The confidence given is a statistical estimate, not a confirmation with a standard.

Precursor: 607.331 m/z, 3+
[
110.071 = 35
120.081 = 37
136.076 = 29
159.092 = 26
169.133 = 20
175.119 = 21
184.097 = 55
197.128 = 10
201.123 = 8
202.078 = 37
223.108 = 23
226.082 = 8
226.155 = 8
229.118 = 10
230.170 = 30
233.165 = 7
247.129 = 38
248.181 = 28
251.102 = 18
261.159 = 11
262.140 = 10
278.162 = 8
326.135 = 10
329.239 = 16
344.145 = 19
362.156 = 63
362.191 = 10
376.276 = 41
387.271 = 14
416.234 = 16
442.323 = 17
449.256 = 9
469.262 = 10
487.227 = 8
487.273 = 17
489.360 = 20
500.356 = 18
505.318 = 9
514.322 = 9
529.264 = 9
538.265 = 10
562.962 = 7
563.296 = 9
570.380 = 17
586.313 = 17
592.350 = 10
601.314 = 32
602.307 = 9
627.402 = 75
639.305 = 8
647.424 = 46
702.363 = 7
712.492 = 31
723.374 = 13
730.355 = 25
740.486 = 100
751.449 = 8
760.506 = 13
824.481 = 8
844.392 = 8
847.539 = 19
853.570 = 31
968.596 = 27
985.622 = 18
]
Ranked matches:
  (tmt)-GEANENESIFLVLR [very strong]
Elemental formula: C77[13C]4H131N20[15N]O26
Calculated monoisotopic mass: 1818.9679 Da
Bond coverage: 11 of 13
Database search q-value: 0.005
Measured neutral mass: 1818.971 Da
Peak labels:
- y5+, 647.424
- imm. F, 120.081
- b4+, 601.314
- tag ion, 230.170
- b5+, 730.355
- y1+, 175.119
- y7+, 847.539
- y4+, 500.356
- b3+, 487.273
- b2+, 416.234
- y3+, 387.271
- y6+, 760.506
- b3-H2O+, 469.262
- b6+, 844.392
- a5+, 702.363

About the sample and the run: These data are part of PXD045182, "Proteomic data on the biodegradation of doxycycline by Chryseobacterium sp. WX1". The material is from Chryseobacterium sp. P567. The sample: strain: WX1; material: cells; time: 24 h; medium: doxycycline degradation medium. Digestion of the proteins employed trypsin. MS/MS on Orbitrap Exploris 480, fragmentation by HCD.